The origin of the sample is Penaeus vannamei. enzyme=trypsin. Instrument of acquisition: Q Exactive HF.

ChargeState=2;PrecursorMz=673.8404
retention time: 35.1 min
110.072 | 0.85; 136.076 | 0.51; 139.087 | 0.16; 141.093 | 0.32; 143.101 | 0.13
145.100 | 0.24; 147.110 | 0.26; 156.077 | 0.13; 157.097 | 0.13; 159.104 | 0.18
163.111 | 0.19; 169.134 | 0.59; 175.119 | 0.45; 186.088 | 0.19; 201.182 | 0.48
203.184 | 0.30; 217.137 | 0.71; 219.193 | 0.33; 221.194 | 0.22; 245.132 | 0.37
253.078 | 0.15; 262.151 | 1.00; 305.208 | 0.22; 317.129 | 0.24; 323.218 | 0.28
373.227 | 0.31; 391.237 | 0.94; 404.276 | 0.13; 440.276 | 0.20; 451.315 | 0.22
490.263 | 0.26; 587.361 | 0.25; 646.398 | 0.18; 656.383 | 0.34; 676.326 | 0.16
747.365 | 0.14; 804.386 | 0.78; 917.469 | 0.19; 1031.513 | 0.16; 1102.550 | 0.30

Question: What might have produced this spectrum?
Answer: IMANLGAADIDSR, probability 99%

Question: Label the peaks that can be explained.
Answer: 175.12 is y1 | 262.15 is y2 | 490.26 is y4 | 676.33 is y6 | 747.37 is y7 | 804.39 is y8 | 917.47 is y9 | 1031.51 is y10 | 1102.55 is y11 | 245.13 is b2 | 217.14 is a2 | 317.13 is internal MAN